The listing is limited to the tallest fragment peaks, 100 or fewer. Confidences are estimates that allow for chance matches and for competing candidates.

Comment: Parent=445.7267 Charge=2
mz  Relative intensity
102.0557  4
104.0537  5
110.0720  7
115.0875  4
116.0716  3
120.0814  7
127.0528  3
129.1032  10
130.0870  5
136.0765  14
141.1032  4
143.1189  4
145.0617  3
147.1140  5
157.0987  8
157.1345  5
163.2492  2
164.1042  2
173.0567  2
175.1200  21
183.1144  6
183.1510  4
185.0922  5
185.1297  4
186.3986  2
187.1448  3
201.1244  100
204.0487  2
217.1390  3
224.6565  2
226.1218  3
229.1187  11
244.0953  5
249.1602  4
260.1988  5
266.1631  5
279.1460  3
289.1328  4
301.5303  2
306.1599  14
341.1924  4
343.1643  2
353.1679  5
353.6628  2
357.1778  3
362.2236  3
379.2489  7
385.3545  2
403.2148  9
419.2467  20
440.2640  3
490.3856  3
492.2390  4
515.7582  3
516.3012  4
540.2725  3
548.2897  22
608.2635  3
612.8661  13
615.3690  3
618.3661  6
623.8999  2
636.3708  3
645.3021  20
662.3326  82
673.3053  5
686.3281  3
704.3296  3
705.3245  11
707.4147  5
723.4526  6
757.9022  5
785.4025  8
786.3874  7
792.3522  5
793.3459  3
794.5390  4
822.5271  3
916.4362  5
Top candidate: DLNELMR
Confidence: 98%
Modified residues: none | Elemental formula: C36H63N11O13S | Precursor error: +6.8 ppm | Backbone bonds with an ion: 5 of 6 | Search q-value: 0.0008 | Protein match: Adenylyl-sulfate reductase (DEACI_0465, A0A8S0XAH9) | Location: 551-557 | Measured neutral mass: 889.439 Da | Order not fixed by the main ion series: D1-L2
Peak identities: a2 (201.1244), y5 (662.3326), y4 (548.2897), y1 (175.1200), y3 (419.2467), y5-17 (645.3021), y2 (306.1599), b2 (229.1187), immonium M (104.0537), internal NE (244.0953), y2-17 (289.1328), immonium E (102.0557), internal LNE (357.1778), b3 (343.1643)
Apparently also in the isolation window: KHIPIYLTEDMVGHK (4+), giving y1 (147.1140), b2 (266.1631), y3 (341.1924), b3 (379.2489), y4 (440.2640), y6 (686.3281)

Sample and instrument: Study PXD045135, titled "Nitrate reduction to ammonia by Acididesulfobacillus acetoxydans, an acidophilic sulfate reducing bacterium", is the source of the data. Sample from Acididesulfobacillus acetoxydans. Sample details: strain: DSM 29876; material: cells; medium: anoxic basal medium with glycerol and yeast extract; time: mid-exponential phase; treatment: nitrate as electron acceptor (20 mM nitrate). Digestion was done with trypsin. Which instrument and fragmentation? Orbitrap Exploris 480 and HCD.